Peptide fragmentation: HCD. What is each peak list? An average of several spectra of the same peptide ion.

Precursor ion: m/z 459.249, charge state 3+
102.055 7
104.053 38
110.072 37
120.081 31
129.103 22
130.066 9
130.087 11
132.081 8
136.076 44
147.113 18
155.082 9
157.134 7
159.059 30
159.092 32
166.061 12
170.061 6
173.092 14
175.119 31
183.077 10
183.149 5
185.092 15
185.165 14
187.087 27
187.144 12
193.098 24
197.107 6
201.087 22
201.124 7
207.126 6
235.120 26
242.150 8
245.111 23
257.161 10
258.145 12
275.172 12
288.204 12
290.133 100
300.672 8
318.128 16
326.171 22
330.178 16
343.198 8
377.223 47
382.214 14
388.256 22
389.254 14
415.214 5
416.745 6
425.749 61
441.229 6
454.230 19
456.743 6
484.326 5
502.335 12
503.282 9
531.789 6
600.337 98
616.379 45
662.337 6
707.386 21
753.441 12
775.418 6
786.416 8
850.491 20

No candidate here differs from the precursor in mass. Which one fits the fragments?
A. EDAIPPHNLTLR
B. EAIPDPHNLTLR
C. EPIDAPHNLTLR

(B)

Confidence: 0.99
Annotation:
- y7++, 425.749
- y6++, 377.223
- y5, 616.379
- imm H, 110.072
- y1, 175.119
- b2, 201.087
- IPD internal, 326.171
- y7, 850.491
- y3, 389.254
- a2, 173.092
- y2, 288.204
- y4, 502.335
- y6, 753.441
- b2-H2O, 183.077
- a1, 102.055
- y9++, 531.789
- y7-H2O++, 416.745
- y4-H2O, 484.326